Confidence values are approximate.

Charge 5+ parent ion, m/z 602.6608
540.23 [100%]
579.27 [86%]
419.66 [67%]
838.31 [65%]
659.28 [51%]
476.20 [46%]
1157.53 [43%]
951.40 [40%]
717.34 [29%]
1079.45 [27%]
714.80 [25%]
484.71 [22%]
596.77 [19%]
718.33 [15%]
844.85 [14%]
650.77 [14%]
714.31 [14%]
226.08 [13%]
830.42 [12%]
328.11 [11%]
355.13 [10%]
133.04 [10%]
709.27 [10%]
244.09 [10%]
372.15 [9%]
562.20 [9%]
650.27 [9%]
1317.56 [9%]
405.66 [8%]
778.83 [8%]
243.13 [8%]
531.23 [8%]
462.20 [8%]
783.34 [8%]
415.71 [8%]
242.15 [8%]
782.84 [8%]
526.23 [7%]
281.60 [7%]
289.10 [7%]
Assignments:
- y6, 717.34
- y7 +I, 830.42
- y7++, 415.71
- y10 +PDD, 1157.53
- y10++, 579.27
- y11 +C(cam), 1317.56
- y11++, 659.28
- y14++ +NEQ, 844.85
- b5, 562.20
- b5++, 281.60
- b6 +F, 709.27
- b7 +E, 838.31
- b7++, 419.66
- b8 +I, 951.40
- b8++, 476.20
- b9 +Q, 1079.45
- b9++, 540.23
- b10++ +I, 596.77
- b13++ +ENE, 782.84
- y11-H2O++, 650.27
- y11-NH3++, 650.77
- y12-H2O++, 714.31
- y12-NH3++, 714.80
- y13-H2O++, 778.83
- b9-H2O++, 531.23
- internal EN-H2O, 226.08
- internal IQ, 242.15
- internal EI, 243.13
- internal EN, 244.09
- internal QC(cam), 289.10
- internal PDD, 328.11
- Imm-C(cam), 133.04
- b13++ isotope, 783.34
Hits:
* HDHGDFEIQIENEQC(cam)PDDIHSSC(cam)VK | near certain, 99%
Modifications: carbamidomethylation on C15 and carbamidomethylation on C23 | Chemical formula: C124H185N37O47S2 | Error: +0.4 ppm | Share of listed intensity explained: 91% | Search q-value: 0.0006

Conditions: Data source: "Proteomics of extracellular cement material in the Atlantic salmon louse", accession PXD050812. Sample from Lepeophtheirus salmonis. Sample conditions: material: cement (egg string material); time: adult female; extract: SDS-PAGE gel band at 100 kDa. Digestion: trypsin. Acquired on Orbitrap Eclipse with HCD.